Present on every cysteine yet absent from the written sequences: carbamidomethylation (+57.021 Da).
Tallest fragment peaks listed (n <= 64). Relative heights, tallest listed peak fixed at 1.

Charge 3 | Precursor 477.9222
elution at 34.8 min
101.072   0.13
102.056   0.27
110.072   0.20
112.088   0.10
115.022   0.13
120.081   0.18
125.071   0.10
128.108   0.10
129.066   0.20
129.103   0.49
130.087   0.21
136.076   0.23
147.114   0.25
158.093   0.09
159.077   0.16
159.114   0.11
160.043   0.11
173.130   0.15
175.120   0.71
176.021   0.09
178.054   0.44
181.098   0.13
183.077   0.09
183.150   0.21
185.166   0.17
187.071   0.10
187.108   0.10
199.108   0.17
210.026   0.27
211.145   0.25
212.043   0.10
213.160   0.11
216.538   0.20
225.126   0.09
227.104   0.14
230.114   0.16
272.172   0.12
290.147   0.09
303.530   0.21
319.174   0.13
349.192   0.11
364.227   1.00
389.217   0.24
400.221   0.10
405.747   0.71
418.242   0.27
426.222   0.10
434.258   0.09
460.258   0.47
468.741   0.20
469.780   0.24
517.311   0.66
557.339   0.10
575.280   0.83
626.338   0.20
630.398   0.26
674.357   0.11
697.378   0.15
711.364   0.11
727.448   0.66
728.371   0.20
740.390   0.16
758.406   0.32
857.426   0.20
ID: VGDKVTASVDAVDR
Assignment confidence: 99%
Molecular formula: C59H102N18O23
Theoretical neutral mass: 1430.7365 Da
Mass error: +5.8 ppm
Matched intensity: 25%
Bonds covered: 7 of 13
Protein: Alanine--tRNA ligase (alaS, A0ABT6TIS6)
Residues: 546-559
Neutral mass: 1430.745 Da
Residues the ladder does not order: V1-K4, V5-S8
Peak assignments: 575.280 y5; 175.120 y1; 129.103 a2; 460.258 y4; 758.406 b8; 389.217 y3; 740.390 b8-H2O; 674.357 y6; 400.221 b4; 112.088 Imm-R-NH3; 158.093 y1-NH3; 290.147 y2

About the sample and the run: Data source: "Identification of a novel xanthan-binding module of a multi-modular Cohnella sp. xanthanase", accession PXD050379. Sample species: Cohnella sp. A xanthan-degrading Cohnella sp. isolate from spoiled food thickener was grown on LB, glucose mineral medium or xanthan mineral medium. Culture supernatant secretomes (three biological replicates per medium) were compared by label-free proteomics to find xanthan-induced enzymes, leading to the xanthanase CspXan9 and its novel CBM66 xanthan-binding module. Experimental condition: strain: 56 VKM B-36720; genome: JAZDQE000000000; material: culture supernatant (secretome); extract: in-gel tryptic digest. For digestion, trypsin was used. Tandem mass spectra were obtained on Q Exactive HF by means of HCD fragmentation.